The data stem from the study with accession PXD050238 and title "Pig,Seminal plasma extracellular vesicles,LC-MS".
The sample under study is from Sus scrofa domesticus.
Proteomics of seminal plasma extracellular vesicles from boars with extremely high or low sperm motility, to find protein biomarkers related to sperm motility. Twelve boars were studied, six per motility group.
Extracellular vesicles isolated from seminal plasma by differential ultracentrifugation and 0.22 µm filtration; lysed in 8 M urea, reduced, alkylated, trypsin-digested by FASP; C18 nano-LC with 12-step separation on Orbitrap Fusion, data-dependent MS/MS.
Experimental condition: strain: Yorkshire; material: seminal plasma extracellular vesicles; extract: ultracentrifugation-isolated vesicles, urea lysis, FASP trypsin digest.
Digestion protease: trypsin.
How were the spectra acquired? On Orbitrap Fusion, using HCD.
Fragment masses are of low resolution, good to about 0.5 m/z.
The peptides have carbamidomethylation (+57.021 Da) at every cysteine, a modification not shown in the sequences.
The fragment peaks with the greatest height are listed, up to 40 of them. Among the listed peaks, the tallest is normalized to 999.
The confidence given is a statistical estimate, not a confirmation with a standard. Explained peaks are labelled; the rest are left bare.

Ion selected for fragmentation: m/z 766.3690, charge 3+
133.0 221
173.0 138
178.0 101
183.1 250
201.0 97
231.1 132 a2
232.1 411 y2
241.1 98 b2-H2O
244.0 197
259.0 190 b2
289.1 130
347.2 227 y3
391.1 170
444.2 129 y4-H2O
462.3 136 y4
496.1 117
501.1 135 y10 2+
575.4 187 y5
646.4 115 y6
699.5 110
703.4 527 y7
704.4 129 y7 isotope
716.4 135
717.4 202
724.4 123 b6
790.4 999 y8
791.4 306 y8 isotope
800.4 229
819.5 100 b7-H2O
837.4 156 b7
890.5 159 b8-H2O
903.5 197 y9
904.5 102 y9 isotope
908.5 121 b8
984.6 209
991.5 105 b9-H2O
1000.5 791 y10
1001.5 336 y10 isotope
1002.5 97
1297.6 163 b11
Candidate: EEVTQHIATCQPLSGALDN(+0.98)GR
Probability correct: 0.99
Mods: deamidation on N19; Calculated monoisotopic mass: 2296.0754 Da; Error: +4.3 ppm; Explained intensity: 72%; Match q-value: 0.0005; Observed mass: 2296.085 Da; Order not fixed by the main ion series: V3-H6, T9-Q11, G20-R21